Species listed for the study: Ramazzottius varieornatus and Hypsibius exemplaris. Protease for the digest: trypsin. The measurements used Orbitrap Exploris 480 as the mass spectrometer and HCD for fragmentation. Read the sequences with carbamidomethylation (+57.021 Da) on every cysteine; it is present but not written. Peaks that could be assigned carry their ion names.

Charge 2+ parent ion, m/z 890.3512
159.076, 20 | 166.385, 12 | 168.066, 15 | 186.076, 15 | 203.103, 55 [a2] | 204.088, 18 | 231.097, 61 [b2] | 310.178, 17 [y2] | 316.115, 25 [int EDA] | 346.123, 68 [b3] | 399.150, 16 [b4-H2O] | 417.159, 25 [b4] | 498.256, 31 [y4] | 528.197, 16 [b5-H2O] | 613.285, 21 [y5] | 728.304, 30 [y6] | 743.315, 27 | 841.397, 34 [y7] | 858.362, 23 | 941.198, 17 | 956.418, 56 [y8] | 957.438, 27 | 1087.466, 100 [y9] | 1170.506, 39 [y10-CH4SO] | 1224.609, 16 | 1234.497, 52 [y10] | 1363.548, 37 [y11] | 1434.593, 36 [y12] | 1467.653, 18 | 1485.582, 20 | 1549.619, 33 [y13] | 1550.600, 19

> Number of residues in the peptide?
It has 15 residues.

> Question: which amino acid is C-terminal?
Lysine (K)

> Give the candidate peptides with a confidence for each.
* TEDAEM(+15.99)MDLDDSTYK - fairly confident, 90%
* TEDAEMM(+15.99)DLDDSTYK - doubtful, 10%
Positional isomers that this scan does not fully resolve.

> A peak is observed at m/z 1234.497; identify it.
m/z 1234.497 is due to y10, that is, the last 10 residues (MMDLDDSTYK), charge 1+.